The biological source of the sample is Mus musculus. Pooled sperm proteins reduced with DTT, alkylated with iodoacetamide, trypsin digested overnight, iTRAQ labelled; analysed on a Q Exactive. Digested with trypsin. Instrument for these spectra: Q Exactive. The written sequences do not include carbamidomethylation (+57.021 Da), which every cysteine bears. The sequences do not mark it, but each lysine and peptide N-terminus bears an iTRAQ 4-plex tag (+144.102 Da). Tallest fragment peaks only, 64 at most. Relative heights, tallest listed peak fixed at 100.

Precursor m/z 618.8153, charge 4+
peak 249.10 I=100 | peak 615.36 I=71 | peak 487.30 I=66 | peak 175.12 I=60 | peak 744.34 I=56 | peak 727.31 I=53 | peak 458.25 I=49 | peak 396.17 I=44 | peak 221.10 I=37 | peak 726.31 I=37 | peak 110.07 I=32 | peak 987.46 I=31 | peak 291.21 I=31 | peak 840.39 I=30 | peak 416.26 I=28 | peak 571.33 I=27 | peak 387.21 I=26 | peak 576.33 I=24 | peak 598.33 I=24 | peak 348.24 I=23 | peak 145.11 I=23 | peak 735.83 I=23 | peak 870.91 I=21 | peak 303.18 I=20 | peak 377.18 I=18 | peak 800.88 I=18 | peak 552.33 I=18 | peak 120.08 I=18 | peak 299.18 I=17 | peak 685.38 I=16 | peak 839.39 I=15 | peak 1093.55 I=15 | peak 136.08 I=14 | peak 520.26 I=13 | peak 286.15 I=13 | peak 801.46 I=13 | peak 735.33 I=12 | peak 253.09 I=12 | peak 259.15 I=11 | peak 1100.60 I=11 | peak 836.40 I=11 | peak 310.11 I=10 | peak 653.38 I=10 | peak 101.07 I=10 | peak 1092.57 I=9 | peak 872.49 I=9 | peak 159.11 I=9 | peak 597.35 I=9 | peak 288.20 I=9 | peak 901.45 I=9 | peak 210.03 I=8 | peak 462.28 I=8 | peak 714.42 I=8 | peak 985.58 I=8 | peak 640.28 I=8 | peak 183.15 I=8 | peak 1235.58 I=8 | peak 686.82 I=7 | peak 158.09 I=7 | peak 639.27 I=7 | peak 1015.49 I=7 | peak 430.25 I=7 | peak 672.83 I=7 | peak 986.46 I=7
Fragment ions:
* 101.07 = imm(Q)
* 110.07 = imm(H)
* 136.08 = imm(Y)
* 145.11 = intact tag
* 158.09 = y1-NH3
* 175.12 = y1
* 253.09 = int. HD
* 259.15 = b1
* 286.15 = y2-NH3
* 303.18 = y2
* 310.11 = int. GHD
* 387.21 = b2
* 416.26 = y3
* 430.25 = a3
* 458.25 = b3
* 487.30 = y4
* 571.33 = b4
* 598.33 = y5-NH3
* 615.36 = y5
* 685.38 = b5
* 686.82 = b11++
* 714.42 = y6
* 735.33 = b12-H2O++
* 735.83 = b12-NH3++
* 744.34 = b12++
* 800.88 = b13++
* 801.46 = y7
* 836.40 = b14++
* 870.91 = b15-H2O++
* 872.49 = y8
* 901.45 = b7
* 985.58 = y9
* 1015.49 = b8
* 1100.60 = y10
* 1235.58 = b10
Peptide call: NQALNTDNYGHDLASVQALQR - 99%
Modifications: only the fixed ones
Elemental formula: C101[13C]3H166N33[15N]O36
Calculated mass: 2471.2275 Da
Precursor error: +1.9 ppm
Intensity explained: 54%
Bonds covered: 18 of 20
Protein match: Spectrin alpha chain, non-erythrocytic 1 (Sptan1, P16546)
Precursor neutral mass: 2471.232 Da
Order not shown by the fragments: T6-D7, Y9-G10